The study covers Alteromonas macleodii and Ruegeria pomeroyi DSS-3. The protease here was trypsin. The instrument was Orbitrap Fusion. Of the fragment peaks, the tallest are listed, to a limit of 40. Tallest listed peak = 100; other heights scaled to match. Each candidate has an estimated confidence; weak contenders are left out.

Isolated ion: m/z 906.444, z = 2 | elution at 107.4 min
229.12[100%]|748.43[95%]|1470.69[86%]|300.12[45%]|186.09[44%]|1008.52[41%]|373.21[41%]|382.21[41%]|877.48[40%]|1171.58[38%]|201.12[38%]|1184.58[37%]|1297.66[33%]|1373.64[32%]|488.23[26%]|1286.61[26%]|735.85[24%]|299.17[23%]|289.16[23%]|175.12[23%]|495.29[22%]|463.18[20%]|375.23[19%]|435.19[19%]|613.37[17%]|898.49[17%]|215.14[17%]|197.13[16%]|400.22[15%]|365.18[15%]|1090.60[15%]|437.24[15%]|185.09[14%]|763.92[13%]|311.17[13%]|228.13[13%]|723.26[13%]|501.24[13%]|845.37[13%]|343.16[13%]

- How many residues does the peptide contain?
  15 residues long.

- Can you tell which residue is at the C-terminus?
  Arginine, R.

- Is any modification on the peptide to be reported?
  None to report.

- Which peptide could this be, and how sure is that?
  - VELPSDYMEPYIVTR (confidence 0.99)

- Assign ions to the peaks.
  229.12 = b2, 748.43 = y6, 1470.69 = y12, 300.12 = PSD internal, 1008.52 = y8, 877.48 = y7, 1171.58 = y9, 201.12 = a2, 1373.64 = y11, 1286.61 = y10, 735.85 = y12^2, 175.12 = y1, 463.18 = PSDY internal, 375.23 = y3, 185.09 = PS internal, 723.26 = PSDYME internal